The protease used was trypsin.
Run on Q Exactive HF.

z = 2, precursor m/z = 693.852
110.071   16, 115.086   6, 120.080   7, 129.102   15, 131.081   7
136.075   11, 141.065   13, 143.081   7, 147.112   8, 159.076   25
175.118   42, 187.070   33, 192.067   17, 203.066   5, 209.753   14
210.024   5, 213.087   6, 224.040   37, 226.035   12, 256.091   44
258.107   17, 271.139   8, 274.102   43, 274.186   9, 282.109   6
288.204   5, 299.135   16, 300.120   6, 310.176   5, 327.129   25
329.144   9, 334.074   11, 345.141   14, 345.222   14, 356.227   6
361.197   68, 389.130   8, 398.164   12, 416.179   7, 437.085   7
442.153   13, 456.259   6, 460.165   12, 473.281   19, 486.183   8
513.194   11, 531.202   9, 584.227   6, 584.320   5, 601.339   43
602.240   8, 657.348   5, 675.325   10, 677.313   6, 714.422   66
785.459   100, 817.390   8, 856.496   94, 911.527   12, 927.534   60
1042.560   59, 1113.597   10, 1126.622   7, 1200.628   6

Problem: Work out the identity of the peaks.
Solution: 175.118 [y1] | 274.186 [y2] | 345.222 [y3] | 473.281 [y4] | 601.339 [y5] | 714.422 [y6] | 785.459 [y7] | 856.496 [y8] | 927.534 [y9] | 1042.560 [y10] | 1113.597 [y11] | 1200.628 [y12] | 187.070 [b2] | 274.102 [b3] | 345.141 [b4] | 460.165 [b5] | 531.202 [b6] | 602.240 [b7] | 456.259 [y4-NH3] | 256.091 [b3-H2O] | 327.129 [b4-H2O] | 442.153 [b5-H2O] | 513.194 [b6-H2O] | 584.227 [b7-H2O] | 159.076 [a2] | 115.086 [internal-AA-CO] | 143.081 [internal-AA] | 203.066 [internal-DS] | 258.107 [internal-ADA] | 329.144 [internal-ADAA] | 389.130 [internal-DSAD]

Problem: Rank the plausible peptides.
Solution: ADSADAAALQQAVR (0.99)